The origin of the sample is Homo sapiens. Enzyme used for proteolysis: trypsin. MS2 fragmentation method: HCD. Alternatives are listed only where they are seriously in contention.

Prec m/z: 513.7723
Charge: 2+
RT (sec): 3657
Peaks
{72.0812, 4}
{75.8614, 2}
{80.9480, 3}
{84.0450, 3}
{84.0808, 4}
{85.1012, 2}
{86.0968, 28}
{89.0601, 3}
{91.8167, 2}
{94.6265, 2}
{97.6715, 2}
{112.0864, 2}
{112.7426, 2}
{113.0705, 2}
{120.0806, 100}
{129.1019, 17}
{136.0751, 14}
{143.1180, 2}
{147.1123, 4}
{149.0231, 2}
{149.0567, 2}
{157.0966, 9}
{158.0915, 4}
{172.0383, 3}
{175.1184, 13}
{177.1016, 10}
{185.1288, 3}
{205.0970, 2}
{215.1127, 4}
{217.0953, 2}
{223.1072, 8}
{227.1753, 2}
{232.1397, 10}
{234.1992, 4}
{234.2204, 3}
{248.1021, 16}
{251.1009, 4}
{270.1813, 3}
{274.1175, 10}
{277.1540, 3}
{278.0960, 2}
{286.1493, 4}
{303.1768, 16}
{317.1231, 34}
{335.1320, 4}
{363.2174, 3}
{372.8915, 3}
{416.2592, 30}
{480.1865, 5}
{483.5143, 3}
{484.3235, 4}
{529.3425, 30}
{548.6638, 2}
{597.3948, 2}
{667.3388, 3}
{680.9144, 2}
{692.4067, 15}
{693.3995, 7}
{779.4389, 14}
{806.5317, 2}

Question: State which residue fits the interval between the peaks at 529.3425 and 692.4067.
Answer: Spacing 163.0642 -> tyrosine (Y), residue mass 163.0633.

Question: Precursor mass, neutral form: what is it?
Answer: 1025.530 Da = 2 × (m/z − 1.00728).

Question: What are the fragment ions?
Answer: 86.0968 imm L/I, 112.0864 imm R-NH3, 120.0806 imm F, 136.0751 imm Y, 158.0915 y1-NH3, 175.1184 y1, 185.1288 LA internal, 215.1127 y2-NH3, 223.1072 SY-CO internal, 227.1753 LL internal, 232.1397 y2, 248.1021 b2, 251.1009 SY internal, 277.1540 YL internal, 286.1493 y3-NH3, 303.1768 y3, 317.1231 b3-H2O, 335.1320 b3, 416.2592 y4, 480.1865 b4-H2O, 529.3425 y5, 692.4067 y6, 779.4389 y7

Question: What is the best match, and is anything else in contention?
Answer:
1. (carb)-GFSYLLAGR | confident

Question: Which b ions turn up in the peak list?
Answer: b2 and b3.

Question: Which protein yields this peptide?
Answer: Peroxisomal membrane protein PEX16 (PEX16, Q9Y5Y5), residues 31 to 39.

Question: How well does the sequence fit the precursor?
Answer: Calc. m/z 513.7720, error +0.6 ppm.